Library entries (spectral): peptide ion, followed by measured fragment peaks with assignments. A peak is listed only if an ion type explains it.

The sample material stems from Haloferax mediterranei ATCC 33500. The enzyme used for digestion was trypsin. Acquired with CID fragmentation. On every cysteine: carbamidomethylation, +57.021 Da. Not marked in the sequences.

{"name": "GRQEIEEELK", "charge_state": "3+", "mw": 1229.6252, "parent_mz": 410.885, "ms2": [[74.061, 86, "y1++"], [84.045, 132, "imm E-H2O"], [86.096, 999, "imm L/I"], [112.087, 87, "imm R-NH3"], [129.102, 261, "y1-H2O+"], [214.129, 168, "b2+"], [227.608, 89, "b4-NH3++"], [236.120, 213, "b4++"], [260.197, 172, "y2+"], [284.149, 78, "b5-NH3++"], [443.236, 203, "a4+"], [471.231, 634, "b4+"], [518.274, 133, "y4+"], [629.313, 217, "y5-H2O+"], [647.328, 509, "y5+"]]}
Probability correct: 99%

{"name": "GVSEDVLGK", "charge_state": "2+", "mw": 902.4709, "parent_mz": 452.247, "ms2": [[72.080, 177, "imm V"], [84.080, 297, "imm K-NH3"], [86.097, 477, "imm L/I"], [129.102, 763, "a2+"], [147.112, 178, "y1+"], [157.096, 581, "b2+"], [317.218, 248, "y3+"], [416.286, 111, "y4+"], [443.736, 332, "prec-NH3++"], [444.242, 334, "prec-NH3++ isotope"], [531.307, 167, "y5+"], [569.257, 120, "b6-H2O+"], [747.385, 999, "y7+"]]}
Probability correct: 98%